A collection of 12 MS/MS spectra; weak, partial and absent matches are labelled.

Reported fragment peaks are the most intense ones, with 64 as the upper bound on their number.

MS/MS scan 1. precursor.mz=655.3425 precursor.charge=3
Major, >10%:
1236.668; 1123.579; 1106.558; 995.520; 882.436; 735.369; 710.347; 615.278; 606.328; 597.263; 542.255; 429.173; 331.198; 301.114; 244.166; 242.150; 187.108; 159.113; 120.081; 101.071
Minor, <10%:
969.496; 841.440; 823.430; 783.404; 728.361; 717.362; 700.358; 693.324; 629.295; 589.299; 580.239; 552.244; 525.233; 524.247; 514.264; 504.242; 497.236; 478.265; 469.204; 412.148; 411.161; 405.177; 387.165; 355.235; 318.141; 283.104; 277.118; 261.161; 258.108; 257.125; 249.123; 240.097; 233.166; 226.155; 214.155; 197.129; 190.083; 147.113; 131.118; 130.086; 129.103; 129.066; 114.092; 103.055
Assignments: 101.071 -> imm Q | 120.081 -> imm F | 129.103 -> y1-H2O | 130.086 -> y1-NH3 | 147.113 -> y1 | 159.113 -> a2 | 187.108 -> b2 | 214.155 -> internal QI-CO | 226.155 -> y2-H2O | 233.166 -> internal LF-CO | 240.097 -> internal EQ-H2O | 242.150 -> internal QI | 244.166 -> y2 | 249.123 -> internal FE-CO | 257.125 -> internal QQ | 258.108 -> internal EQ | 261.161 -> internal LF | 277.118 -> internal FE | 301.114 -> internal N(+0.98)GQ | 331.198 -> y3 | 355.235 -> internal QII | 387.165 -> internal FEQ-H2O | 405.177 -> internal FEQ | 429.173 -> internal N(+0.98)GQQ | 469.204 -> b5-H2O | 478.265 -> y4 | 552.244 -> internal FEQF | 589.299 -> y5-NH3 | 597.263 -> b6-H2O | 606.328 -> y5 | 615.278 -> b6 | 710.347 -> b7-H2O | 717.362 -> y6-H2O | 728.361 -> b7 | 735.369 -> y6 | 823.430 -> b8-H2O | 841.440 -> b8 | 882.436 -> y7 | 969.496 -> b9 | 995.520 -> y8 | 1106.558 -> y9-NH3 | 1123.579 -> y9 | 1236.668 -> y10
Interpretation: SVN(+0.98)GQQIIQLFEQFSPK (80%); or SVNGQ(+0.98)QIIQLFEQFSPK (10%); or SVNGQQ(+0.98)IIQLFEQFSPK (5%)
The fragments leave the site open.

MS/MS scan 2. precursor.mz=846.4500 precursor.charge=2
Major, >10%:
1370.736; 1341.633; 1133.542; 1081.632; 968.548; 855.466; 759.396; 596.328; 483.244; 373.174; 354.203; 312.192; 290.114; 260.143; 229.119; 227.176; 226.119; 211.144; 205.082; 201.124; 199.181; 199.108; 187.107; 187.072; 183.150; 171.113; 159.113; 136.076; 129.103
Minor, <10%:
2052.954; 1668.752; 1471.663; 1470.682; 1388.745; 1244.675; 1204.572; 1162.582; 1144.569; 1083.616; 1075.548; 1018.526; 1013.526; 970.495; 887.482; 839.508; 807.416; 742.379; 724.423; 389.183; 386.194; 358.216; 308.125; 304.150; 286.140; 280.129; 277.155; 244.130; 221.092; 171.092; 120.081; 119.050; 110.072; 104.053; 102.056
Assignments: 102.056 -> imm E | 104.053 -> imm M | 136.076 -> imm Y | 159.113 -> internal SV-CO | 183.150 -> internal PL-CO | 187.072 -> y2-H2O | 187.107 -> internal SV | 199.181 -> a2 | 201.124 -> internal VE-CO | 205.082 -> y2 | 211.144 -> internal PL | 221.092 -> internal YG | 226.119 -> internal GSV-H2O | 227.176 -> b2 | 229.119 -> internal VE | 244.130 -> internal GSV | 260.143 -> internal MK | 277.155 -> internal LY | 286.140 -> y3-H2O | 290.114 -> internal YGS-H2O | 304.150 -> y3 | 308.125 -> internal YGS | 354.203 -> internal PLE(+14.02) | 358.216 -> b3 | 373.174 -> y4-H2O | 386.194 -> internal LE(+14.02)E | 483.244 -> internal PLE(+14.02)E | 596.328 -> internal PLE(+14.02)EL | 759.396 -> internal PLE(+14.02)ELY | 839.508 -> b7 | 968.548 -> b8 | 1081.632 -> b9 | 1370.736 -> b12-H2O | 1388.745 -> b12
Interpretation: IIMKPLE(+14.02)ELYGSVEG (80%)

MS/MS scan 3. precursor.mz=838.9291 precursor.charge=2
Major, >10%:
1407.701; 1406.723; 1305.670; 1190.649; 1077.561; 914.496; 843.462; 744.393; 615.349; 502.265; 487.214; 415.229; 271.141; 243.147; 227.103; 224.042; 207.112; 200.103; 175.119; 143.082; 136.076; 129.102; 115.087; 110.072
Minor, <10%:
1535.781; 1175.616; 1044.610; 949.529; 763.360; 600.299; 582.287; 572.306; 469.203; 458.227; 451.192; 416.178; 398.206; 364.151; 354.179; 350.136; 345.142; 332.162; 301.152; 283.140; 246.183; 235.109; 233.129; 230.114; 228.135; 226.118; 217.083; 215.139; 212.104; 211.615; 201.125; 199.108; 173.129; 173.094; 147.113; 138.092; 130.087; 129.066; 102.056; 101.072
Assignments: 101.072 -> internal AG-CO | 102.056 -> imm E | 115.087 -> a2 | 129.066 -> internal AG | 136.076 -> imm Y | 143.082 -> b2 | 173.094 -> internal AT | 173.129 -> internal LS-CO | 175.119 -> y1 | 200.103 -> b3 | 201.125 -> internal LS | 207.112 -> internal YA-CO | 212.104 -> internal GAT-H2O | 217.083 -> internal TD | 230.114 -> internal GAT | 235.109 -> internal YA | 243.147 -> a4 | 271.141 -> b4 | 301.152 -> y2-NH3 | 345.142 -> internal GATD | 354.179 -> b5-H2O | 398.206 -> y3-NH3 | 415.229 -> y3 | 469.203 -> b6-H2O | 487.214 -> b6 | 502.265 -> y4 | 572.306 -> a7 | 582.287 -> b7-H2O | 600.299 -> b7 | 615.349 -> y5 | 744.393 -> y6 | 763.360 -> b8 | 843.462 -> y7 | 914.496 -> y8 | 1077.561 -> y9 | 1190.649 -> y10 | 1305.670 -> y11 | 1406.723 -> y12
Interpretation: AAGATDIYAVELSPE(+14.02)R (90%)

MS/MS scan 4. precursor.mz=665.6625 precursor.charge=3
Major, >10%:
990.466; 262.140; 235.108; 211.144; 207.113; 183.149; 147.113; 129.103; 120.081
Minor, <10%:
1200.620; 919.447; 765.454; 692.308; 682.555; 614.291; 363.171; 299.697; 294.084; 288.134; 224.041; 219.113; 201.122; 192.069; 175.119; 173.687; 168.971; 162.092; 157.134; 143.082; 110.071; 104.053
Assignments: 120.081 -> imm F | 129.103 -> y1-H2O | 147.113 -> y1 | 183.149 -> internal PI-CO | 207.113 -> a2 | 211.144 -> internal PI | 219.113 -> internal FA | 235.108 -> b2 | 262.140 -> y2 | 288.134 -> b3-H2O | 363.171 -> b4 | 692.308 -> y6 | 919.447 -> y8 | 990.466 -> y9 | 1200.620 -> y11
Interpretation: SFAGVDAFPIALNTN(+0.98)DVDK (75%); or SFAGVDAFPIALN(+0.98)TNDVDK (10%)
The fragments leave the site open.

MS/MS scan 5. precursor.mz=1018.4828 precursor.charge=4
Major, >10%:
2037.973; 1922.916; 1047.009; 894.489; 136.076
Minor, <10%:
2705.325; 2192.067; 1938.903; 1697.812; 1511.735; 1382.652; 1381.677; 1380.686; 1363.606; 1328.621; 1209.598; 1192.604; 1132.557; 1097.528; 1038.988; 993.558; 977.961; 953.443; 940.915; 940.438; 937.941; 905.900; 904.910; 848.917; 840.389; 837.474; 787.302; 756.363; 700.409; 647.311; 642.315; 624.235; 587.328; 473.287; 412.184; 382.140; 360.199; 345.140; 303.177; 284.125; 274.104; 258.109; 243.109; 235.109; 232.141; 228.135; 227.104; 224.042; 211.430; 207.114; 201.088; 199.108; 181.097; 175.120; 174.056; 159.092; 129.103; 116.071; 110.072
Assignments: 110.072 -> imm H | 136.076 -> imm Y | 159.092 -> imm W | 175.120 -> y1 | 199.108 -> internal PE-CO | 201.088 -> internal EA | 227.104 -> internal PE | 228.135 -> internal LN | 232.141 -> y2 | 243.109 -> internal NQ | 258.109 -> internal GEA | 274.104 -> internal SGE | 284.125 -> internal PEG | 303.177 -> y3 | 345.140 -> internal ASGE | 360.199 -> y4 | 382.140 -> b2 | 412.184 -> internal PEGQ | 473.287 -> y5 | 587.328 -> y6 | 624.235 -> b4 | 700.409 -> y7 | 756.363 -> y15 2+ | 787.302 -> b5 | 837.474 -> y8 | 840.389 -> b14 2+ | 848.917 -> y17 2+ | 894.489 -> y9 | 904.910 -> b15 2+ | 953.443 -> y19-NH3 2+ | 993.558 -> y10 | 1047.009 -> y21 2+ | 1192.604 -> y35 3+ | 1363.606 -> b10 | 1380.686 -> y14 | 1511.735 -> y15 | 1922.916 -> y19 | 2192.067 -> y22
Interpretation: YW(+31.99)NQYPHQTLTASGEAVGLPEGQMGNSEVGHLNIGAGR (85%)

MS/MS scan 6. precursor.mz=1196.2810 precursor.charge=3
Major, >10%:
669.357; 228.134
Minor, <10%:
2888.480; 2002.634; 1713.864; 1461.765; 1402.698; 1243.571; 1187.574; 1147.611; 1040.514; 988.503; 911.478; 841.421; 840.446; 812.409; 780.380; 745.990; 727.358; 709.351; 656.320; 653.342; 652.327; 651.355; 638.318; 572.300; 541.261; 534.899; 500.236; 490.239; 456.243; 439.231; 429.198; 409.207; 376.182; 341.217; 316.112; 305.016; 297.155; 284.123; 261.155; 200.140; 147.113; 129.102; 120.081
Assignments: 120.081 -> imm F | 129.102 -> y1-H2O | 147.113 -> y1 | 200.140 -> a3 | 228.134 -> b3 | 261.155 -> y2 | 316.112 -> internal DEA | 341.217 -> b4 | 376.182 -> y3 | 409.207 -> internal PPVD | 429.198 -> internal IDEA | 456.243 -> b5 | 572.300 -> y5 | 638.318 -> b7-H2O | 651.355 -> y6-H2O | 652.327 -> y6-NH3 | 656.320 -> b7 | 669.357 -> y6 | 709.351 -> b8-H2O | 727.358 -> b8 | 812.409 -> y7 | 840.446 -> b9 | 911.478 -> y8 | 1040.514 -> y9 | 1187.574 -> y10 | 1713.864 -> y16
Interpretation: GGIIDEAALLEALENGHVAGAALDVFEVE(+14.02)PPVDNK (40%)

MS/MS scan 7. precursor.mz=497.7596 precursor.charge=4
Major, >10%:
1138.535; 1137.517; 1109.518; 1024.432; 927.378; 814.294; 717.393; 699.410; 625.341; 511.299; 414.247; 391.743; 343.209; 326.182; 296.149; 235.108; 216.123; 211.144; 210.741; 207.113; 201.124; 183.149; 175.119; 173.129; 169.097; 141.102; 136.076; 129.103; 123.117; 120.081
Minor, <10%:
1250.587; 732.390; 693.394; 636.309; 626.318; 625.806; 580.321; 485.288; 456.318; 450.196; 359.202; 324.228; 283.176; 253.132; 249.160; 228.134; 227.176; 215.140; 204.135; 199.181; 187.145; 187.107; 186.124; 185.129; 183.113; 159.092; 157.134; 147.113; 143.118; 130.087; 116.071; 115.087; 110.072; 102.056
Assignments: 110.072 -> imm H | 136.076 -> imm Y | 141.102 -> internal PA-CO | 169.097 -> internal PA | 175.119 -> y1 | 183.149 -> internal IP-CO | 199.181 -> internal II-CO | 211.144 -> internal IP | 227.176 -> internal II | 228.134 -> internal LN | 324.228 -> internal IPI | 326.182 -> y3-NH3 | 343.209 -> y3 | 414.247 -> y4 | 511.299 -> y5 | 625.341 -> y6 | 625.806 -> b10 2+ | 814.294 -> b6 | 927.378 -> b7 | 1024.432 -> b8 | 1109.518 -> a9 | 1137.517 -> b9
Interpretation: YC[+71.0371]HSHDIPIILNPAPAR (90%)

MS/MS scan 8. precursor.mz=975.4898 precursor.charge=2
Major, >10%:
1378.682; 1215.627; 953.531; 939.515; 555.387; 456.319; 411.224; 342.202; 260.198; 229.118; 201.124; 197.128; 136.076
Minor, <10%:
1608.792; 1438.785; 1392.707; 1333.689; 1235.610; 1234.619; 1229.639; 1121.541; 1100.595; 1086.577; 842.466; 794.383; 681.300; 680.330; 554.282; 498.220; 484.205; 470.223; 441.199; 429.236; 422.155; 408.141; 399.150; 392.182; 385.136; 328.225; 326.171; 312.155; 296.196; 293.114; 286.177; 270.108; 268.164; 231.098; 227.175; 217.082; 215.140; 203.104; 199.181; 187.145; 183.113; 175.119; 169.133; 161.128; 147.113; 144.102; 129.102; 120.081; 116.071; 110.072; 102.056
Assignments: none
Interpretation: no reliable match

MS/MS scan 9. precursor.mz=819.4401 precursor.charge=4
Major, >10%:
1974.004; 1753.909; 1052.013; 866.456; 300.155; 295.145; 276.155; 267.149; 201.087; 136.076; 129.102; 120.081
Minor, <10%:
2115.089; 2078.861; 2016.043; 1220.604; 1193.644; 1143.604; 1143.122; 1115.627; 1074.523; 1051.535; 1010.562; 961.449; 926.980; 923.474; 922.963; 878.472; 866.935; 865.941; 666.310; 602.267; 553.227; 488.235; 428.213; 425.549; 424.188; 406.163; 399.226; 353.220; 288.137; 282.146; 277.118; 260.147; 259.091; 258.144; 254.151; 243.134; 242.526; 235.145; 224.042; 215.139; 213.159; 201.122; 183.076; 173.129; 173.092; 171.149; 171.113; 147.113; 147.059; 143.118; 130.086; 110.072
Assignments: 110.072 -> imm H | 120.081 -> imm F | 129.102 -> y1-H2O | 130.086 -> y1-NH3 | 136.076 -> imm Y | 143.118 -> internal AV-CO | 147.113 -> y1 | 171.113 -> internal AV | 173.092 -> a2 | 173.129 -> internal VT-CO | 183.076 -> b2-H2O | 201.087 -> b2 | 201.122 -> internal VT | 213.159 -> internal IV | 215.139 -> internal LT | 243.134 -> internal EI | 282.146 -> b3-H2O | 300.155 -> b3 | 399.226 -> b4 | 1143.122 -> y19 2+ | 1193.644 -> y20 2+ | 1753.909 -> y14 | 2016.043 -> y16 | 2115.089 -> y17
Interpretation: EAVVTTSSLTGIVYVPEHFIDEIRNEVKK with an M+1 precursor (90%)

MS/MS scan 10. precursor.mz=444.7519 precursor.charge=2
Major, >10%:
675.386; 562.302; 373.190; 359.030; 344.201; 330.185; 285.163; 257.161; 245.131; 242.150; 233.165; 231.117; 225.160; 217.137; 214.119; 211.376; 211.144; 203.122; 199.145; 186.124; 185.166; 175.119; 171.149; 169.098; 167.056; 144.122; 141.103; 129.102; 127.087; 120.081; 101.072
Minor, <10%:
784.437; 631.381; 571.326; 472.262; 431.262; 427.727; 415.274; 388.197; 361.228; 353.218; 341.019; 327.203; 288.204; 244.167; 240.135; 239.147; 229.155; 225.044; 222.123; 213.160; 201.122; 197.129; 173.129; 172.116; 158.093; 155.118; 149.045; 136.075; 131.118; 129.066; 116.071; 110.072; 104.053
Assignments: 104.053 -> imm M | 158.093 -> y1-NH3 | 175.119 -> y1 | 186.124 -> a2 | 214.119 -> b2 | 288.204 -> y2 | 327.203 -> b3 | 344.201 -> internal VIM | 431.262 -> y3 | 562.302 -> y4 | 675.386 -> y5
Interpretation: NVIME(+14.02)IR (90%)

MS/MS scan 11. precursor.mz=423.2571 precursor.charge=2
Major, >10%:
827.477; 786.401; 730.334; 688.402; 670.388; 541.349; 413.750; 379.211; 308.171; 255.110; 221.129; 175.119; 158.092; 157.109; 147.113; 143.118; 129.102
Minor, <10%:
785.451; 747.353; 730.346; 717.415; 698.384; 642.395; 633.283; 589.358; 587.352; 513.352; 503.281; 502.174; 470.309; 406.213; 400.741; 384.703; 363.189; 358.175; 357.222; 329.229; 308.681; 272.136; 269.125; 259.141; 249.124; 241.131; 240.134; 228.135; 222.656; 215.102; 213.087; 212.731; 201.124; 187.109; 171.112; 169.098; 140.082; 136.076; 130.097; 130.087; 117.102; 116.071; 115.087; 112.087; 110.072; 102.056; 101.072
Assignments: 102.056 -> imm E | 112.087 -> imm R-NH3 | 157.109 -> y1-H2O | 158.092 -> y1-NH3 | 175.119 -> y1 | 241.131 -> b2-NH3 | 329.229 -> a3 | 357.222 -> b3 | 358.175 -> y3-NH3 | 413.750 -> parent-H2O 2+ | 470.309 -> b4 | 513.352 -> a5 | 541.349 -> b5 | 587.352 -> y5 | 642.395 -> a6 | 670.388 -> b6 | 688.402 -> y6
Interpretation: RTVLAER with an M+1 precursor (99%)

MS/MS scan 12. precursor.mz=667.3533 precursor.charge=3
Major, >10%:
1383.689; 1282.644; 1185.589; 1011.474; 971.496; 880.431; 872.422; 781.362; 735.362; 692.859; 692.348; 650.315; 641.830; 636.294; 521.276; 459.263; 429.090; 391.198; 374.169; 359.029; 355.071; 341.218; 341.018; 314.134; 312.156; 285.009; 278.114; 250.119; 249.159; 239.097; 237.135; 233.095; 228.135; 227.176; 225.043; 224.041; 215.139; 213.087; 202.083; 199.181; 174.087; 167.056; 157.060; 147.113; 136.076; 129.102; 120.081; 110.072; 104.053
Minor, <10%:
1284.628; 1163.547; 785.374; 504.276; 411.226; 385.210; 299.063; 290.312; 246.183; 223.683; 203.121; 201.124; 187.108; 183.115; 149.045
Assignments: 104.053 -> imm M | 110.072 -> imm H | 136.076 -> imm Y | 199.181 -> a2 | 227.176 -> b2 | 312.156 -> internal PDV | 314.134 -> internal TPD | 341.218 -> b3 | 391.198 -> internal LNY | 411.226 -> internal PDVV | 504.276 -> b4 | 636.294 -> y5 | 641.830 -> y11 2+ | 692.348 -> y12 2+ | 735.362 -> y6 | 872.422 -> y7 | 971.496 -> y8 | 1185.589 -> y10 | 1282.644 -> y11 | 1383.689 -> y12
Interpretation: LLNYITPDVVHVMMQGR(+14.02) (75%)

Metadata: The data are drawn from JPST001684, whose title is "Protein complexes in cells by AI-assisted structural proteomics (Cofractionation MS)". The sample material stems from Bacillus subtilis subsp. subtilis str. 168. The proteins were cleaved with trypsin. Mass spectrometer: Q Exactive.